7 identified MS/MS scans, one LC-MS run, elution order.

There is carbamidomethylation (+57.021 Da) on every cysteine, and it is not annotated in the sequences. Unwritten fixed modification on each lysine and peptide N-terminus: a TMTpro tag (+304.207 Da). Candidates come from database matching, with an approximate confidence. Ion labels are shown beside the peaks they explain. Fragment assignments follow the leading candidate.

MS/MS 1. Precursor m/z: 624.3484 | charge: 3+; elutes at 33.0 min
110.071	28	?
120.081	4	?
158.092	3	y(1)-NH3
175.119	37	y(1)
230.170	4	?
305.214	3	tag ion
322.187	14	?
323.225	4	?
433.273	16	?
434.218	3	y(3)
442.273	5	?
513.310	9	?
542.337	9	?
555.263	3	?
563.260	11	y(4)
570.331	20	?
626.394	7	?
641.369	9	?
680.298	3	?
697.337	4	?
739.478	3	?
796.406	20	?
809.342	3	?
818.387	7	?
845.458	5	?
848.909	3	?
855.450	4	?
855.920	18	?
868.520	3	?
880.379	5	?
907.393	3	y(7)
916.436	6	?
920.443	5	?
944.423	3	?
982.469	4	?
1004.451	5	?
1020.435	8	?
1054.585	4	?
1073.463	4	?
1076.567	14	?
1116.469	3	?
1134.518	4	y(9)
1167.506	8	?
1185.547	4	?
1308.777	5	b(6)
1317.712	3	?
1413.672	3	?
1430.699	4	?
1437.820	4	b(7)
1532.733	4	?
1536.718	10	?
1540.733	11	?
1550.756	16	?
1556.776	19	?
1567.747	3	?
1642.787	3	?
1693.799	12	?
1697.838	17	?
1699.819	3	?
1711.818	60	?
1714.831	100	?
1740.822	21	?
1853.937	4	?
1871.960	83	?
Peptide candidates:
1) KNLTQDEMQR (very likely)
Calculated mass: 1870.0228 Da
Precursor error: +0.3 ppm
Organism: Rattus norvegicus
Stretches of unproven order: N2-L3, T4-D6, M8-Q9
Looks chimeric with: QHAFGM[Oxidation]AENEDFR/3 at m/z 624.63, with y(2) 322.187, b(2) 570.331, b(3) 641.369, y(5) 680.298, y(6) 809.342, b(5) 845.458, y(7) 880.379

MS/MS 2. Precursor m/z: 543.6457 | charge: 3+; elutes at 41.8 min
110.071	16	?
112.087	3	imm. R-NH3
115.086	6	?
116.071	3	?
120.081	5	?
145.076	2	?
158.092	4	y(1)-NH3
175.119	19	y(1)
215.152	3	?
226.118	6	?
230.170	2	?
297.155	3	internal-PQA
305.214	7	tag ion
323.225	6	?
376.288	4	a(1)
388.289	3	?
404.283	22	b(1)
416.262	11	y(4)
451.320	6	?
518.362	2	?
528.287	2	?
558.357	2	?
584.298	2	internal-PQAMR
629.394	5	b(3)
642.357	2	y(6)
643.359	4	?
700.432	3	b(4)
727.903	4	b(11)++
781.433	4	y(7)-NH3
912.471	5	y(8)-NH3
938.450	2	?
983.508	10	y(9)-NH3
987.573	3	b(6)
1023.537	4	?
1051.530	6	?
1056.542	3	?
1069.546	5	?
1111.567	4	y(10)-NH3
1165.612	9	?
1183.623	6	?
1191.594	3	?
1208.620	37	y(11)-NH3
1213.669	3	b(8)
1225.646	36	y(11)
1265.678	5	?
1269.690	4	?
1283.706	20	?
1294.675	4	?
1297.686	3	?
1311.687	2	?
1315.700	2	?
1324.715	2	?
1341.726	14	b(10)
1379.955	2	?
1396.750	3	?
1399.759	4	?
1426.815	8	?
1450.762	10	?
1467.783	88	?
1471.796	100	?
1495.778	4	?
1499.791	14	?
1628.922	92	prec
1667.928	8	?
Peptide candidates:
1) VPQAMRPEAGLR (near certain)
Calculated mass: 1627.9153 Da
Precursor error: -0.0 ppm
Organism: Rattus norvegicus
Stretches of unproven order: P2-Q3, M5-R6, P7-E8, A9-G10

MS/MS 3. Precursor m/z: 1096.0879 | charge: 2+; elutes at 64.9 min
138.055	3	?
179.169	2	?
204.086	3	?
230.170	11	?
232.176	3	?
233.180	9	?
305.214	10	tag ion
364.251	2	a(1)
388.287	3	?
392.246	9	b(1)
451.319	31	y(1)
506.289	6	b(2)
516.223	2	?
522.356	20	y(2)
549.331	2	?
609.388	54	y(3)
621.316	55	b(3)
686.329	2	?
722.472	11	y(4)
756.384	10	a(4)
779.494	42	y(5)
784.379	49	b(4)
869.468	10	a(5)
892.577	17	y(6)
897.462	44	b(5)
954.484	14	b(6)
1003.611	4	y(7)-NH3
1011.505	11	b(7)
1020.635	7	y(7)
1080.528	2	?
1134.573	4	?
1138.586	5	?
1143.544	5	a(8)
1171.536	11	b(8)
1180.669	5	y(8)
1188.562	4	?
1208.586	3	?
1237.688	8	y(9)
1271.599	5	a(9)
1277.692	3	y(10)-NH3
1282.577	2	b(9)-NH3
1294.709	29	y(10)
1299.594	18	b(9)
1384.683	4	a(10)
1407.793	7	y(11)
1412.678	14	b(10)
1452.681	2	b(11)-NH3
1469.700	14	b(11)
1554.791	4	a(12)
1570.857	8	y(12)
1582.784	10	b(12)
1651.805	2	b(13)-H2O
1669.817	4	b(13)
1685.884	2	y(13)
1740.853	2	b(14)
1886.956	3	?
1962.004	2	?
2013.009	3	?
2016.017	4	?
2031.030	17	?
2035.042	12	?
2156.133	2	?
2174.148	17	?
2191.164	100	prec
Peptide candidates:
1) SNDYIGGCQLGISAK (near certain)
Calculated mass: 2190.1600 Da
Precursor error: +0.6 ppm
Organism: Rattus norvegicus
Stretches of unproven order: none

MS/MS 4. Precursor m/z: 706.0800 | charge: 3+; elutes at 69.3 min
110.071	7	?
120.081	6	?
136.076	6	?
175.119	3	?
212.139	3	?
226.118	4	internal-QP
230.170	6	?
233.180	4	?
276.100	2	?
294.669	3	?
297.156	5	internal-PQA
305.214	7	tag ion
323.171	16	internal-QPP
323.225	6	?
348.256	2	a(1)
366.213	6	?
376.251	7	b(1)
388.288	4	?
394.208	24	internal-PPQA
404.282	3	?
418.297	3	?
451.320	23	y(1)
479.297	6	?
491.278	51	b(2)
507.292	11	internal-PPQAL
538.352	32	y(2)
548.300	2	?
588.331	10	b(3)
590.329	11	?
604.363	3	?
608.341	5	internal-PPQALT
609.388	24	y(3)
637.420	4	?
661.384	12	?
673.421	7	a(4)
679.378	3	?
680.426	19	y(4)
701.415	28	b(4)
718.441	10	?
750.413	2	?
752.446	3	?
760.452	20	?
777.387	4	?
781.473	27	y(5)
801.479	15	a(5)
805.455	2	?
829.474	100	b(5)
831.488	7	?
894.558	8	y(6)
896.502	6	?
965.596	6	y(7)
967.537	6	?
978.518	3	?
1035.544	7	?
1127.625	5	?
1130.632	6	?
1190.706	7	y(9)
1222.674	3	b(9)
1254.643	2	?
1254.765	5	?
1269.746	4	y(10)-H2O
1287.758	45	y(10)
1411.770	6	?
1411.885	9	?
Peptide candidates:
1) ADPLQPPQALTAASK (near certain)
Calculated mass: 2115.2185 Da
Precursor error: -0.2 ppm
Organism: Rattus norvegicus
Stretches of unproven order: P7-Q8

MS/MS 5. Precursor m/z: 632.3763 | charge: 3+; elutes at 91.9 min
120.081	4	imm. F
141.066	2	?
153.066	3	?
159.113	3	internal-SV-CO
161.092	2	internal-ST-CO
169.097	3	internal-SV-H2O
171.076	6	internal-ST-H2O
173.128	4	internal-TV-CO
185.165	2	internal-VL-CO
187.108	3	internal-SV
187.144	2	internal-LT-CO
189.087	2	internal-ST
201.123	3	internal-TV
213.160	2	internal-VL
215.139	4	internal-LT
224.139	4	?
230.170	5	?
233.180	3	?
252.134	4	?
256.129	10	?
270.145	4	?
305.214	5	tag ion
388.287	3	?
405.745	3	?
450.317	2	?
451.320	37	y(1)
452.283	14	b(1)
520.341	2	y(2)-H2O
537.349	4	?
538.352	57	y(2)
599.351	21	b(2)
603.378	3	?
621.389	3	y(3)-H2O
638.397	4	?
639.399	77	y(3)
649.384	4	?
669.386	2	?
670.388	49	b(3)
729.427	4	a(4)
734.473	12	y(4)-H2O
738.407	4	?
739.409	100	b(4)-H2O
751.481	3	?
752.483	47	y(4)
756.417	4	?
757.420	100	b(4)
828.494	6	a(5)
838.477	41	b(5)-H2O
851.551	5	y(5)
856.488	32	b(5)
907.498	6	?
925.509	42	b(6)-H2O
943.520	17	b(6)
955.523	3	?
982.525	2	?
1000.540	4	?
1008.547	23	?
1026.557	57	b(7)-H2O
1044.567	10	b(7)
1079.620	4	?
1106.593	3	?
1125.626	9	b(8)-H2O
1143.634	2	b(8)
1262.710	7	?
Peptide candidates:
1) FFASVSTVLTSK (near certain)
Calculated mass: 1894.1061 Da
Precursor error: +0.5 ppm
Stretches of unproven order: none

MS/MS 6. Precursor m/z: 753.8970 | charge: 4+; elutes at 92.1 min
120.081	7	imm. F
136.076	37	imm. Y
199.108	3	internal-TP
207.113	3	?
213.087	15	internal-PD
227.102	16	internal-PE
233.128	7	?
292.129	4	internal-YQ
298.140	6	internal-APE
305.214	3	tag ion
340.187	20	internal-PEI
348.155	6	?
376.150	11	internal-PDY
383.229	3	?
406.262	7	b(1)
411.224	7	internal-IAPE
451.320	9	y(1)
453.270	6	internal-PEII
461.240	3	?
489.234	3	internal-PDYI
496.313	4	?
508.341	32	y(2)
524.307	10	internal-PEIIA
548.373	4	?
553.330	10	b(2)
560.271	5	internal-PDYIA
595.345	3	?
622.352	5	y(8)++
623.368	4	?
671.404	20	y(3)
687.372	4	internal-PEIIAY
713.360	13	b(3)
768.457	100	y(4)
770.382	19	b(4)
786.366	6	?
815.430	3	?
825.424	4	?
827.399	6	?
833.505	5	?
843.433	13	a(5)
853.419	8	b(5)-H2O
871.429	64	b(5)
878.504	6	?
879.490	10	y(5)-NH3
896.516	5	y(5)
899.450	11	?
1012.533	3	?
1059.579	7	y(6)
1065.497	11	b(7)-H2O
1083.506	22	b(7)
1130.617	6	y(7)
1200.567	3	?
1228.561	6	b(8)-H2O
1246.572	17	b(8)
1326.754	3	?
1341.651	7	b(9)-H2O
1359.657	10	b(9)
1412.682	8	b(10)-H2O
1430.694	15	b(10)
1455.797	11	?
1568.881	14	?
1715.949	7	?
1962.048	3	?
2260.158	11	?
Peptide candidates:
1) TFCGTPDYIAPEIIAYQPYGK (near certain)
Calculated mass: 3011.5600 Da
Precursor error: -0.4 ppm
Stretches of unproven order: P6-D7, P11-I13

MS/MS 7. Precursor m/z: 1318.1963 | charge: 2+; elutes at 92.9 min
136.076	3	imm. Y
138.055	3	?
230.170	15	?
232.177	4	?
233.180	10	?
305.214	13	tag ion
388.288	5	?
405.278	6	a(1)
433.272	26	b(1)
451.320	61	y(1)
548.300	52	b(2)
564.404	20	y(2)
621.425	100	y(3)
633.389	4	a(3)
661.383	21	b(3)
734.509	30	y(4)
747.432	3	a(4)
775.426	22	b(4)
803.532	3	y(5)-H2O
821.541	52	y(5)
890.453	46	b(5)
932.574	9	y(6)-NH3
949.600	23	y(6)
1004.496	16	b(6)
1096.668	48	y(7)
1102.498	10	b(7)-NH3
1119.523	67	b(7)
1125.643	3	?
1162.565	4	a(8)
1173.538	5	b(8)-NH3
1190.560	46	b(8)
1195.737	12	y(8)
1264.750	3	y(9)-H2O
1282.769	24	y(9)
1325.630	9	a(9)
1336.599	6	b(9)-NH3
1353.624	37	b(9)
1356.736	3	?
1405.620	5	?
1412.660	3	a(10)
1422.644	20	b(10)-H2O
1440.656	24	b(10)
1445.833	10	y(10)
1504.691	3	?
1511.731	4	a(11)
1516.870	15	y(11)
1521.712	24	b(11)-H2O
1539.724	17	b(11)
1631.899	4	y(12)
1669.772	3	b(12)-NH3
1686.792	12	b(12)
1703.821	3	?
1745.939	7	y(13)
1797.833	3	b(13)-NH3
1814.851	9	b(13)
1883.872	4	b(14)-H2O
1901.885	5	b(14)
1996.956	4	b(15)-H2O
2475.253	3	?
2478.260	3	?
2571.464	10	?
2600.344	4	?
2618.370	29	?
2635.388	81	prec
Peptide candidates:
1) QDLNDNDAYSVFQSIGLK (near certain)
Calculated mass: 2634.3786 Da
Precursor error: -0.2 ppm
Stretches of unproven order: none

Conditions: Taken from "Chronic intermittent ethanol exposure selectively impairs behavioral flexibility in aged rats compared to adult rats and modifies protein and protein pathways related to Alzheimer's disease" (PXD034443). The sample was obtained from Rattus norvegicus. Experimental condition: material: hippocampus; time: aged (70 weeks old at start); tmt mix: ethanol gavage and water gavage rats; fraction: 17. The protease used was trypsin. For these measurements the instrument was Q Exactive HF.